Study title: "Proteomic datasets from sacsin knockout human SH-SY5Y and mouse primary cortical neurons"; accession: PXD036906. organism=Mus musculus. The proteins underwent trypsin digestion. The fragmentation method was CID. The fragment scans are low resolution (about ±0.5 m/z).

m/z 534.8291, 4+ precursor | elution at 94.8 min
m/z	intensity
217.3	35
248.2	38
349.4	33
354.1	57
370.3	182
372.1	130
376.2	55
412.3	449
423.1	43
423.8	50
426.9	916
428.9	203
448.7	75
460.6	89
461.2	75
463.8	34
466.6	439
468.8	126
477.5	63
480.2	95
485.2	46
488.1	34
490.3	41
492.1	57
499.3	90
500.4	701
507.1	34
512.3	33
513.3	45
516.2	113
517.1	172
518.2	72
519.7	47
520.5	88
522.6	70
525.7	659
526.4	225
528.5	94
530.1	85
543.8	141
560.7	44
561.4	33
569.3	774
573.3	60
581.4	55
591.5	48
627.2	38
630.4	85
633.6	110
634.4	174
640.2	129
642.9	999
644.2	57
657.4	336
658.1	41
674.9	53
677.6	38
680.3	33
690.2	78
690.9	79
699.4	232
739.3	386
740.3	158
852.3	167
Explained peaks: y1 (376.2); y2 (513.3); y3 (627.2); y6++ (468.8); y7++ (525.7); y8++ (569.3); y9++ (642.9); y9+++ (428.9); y10++ (699.4); y10+++ (466.6); b4 (640.2); b5 (739.3); b5++ (370.3); b6 (852.3); b6++ (426.9); b7++ (500.4); b8++ (543.8); b10++ (657.4); a3 (499.3); y5++ or b2-H2O (412.3); precursor-H2O++++ (530.1); b5 iso1 (740.3)
Top candidate: (+229.16)-ISPLVLFSNLPVNHK(+229.16)
Assignment confidence: 99%
Modified residues: a TMT 6/10/11-plex tag on the N-terminus and a TMT 6/10/11-plex tag on K15 | Calculated mass: 2135.2872 Da | Precursor error: +0.0 ppm | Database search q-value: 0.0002 | Protein match: Ashwin (Q922M7) | Protein positions: 149-163 | Protein's organism: Mus musculus | Precursor neutral mass: 2135.287 Da